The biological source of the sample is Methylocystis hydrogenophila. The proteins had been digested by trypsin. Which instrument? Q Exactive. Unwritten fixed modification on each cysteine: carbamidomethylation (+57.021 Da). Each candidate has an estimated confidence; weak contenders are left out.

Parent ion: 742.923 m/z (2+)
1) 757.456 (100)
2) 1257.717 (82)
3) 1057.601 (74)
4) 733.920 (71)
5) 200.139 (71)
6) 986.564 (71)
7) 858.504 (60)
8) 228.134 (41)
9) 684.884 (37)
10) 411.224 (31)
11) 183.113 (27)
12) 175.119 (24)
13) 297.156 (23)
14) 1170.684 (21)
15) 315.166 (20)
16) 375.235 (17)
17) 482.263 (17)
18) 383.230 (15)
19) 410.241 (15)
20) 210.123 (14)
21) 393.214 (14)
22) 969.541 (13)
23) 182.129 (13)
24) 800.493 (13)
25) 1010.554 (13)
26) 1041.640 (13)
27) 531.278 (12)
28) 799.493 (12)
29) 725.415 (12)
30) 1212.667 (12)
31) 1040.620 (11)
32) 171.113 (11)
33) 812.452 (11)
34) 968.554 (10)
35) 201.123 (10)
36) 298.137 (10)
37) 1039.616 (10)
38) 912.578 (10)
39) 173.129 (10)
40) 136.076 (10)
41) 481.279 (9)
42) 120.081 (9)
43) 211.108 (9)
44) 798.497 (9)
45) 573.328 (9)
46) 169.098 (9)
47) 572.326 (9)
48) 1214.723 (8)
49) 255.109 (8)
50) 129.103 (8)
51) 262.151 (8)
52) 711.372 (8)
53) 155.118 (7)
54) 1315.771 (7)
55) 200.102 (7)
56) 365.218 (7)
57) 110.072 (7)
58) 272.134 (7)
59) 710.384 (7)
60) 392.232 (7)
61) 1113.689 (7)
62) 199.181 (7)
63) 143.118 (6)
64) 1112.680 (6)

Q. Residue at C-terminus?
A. Arginine, i.e. R.

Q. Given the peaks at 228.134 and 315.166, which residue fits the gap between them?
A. The gap equals 87.032 and corresponds to serine (S), which has a residue mass of 87.032.

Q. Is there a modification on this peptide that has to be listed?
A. No modifications to list.

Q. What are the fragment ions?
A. 175.119 [y1 +R], 262.151 [y2 +S], 375.235 [y3 +L], 757.456 [y7], 858.504 [y8 +T], 986.564 [y9 +Q], 1057.601 [y10 +A], 1170.684 [y11 +L], 1257.717 [y12 +S], 228.134 [b2 +QV], 315.166 [b3 +S], 968.554 [y9-18], 969.541 [y9-17], 210.123 [b2-18], 211.108 [b2-17], 297.156 [b3-18], 298.137 [b3-17], 410.241 [b4-18], 411.224 [b4-17], 481.279 [b5-18], 482.263 [b5-17], 710.384 [b7-18], 711.372 [b7-17], 200.139 [a2], 733.920 [p-18(2+)], 173.129 [int(SL-28)], 183.113 [int(SL-18)], 200.102 [int(AQ)], 201.123 [int(SL)], 383.230 [int(PTAI)]

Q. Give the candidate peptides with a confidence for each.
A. QVSLAQTPTAILSR (prob. 0.99)

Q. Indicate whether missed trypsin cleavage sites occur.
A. No missed sites.

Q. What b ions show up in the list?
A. b2 and b3.

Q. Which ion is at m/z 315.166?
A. The signal at m/z 315.166 is annotated b3: the first 3 residues (QVS), charge 1+.